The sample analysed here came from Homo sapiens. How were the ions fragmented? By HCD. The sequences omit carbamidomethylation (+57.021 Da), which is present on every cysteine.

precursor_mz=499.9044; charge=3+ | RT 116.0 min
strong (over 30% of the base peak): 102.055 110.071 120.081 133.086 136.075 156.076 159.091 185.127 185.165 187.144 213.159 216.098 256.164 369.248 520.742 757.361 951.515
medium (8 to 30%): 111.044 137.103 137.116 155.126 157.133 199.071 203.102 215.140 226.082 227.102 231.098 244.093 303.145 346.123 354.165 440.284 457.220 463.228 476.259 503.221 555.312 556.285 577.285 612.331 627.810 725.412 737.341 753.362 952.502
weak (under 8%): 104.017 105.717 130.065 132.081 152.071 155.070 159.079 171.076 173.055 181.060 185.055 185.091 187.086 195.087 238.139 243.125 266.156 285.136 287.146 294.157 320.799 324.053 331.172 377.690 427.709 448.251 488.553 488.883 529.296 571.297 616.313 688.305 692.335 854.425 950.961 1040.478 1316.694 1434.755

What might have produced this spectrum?
NETLDATHLAEFH, high, 99%

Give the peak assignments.
immonium H 110.07 | y1 156.08 | immonium E 102.06 | immonium F 120.08 | y9^2+ 520.74 | a2 216.10 | y10^2+ 577.29 | y11^2+ 627.81 | b2 244.09 | b2-H2O 226.08 | y2 303.15 | y4 503.22 | y8^2+ 463.23 | y6 753.36 | y9 1040.48 | y12^2+ 692.34 | y7 854.43 | y5 616.31 | y2-H2O 285.14 | y7^2+ 427.71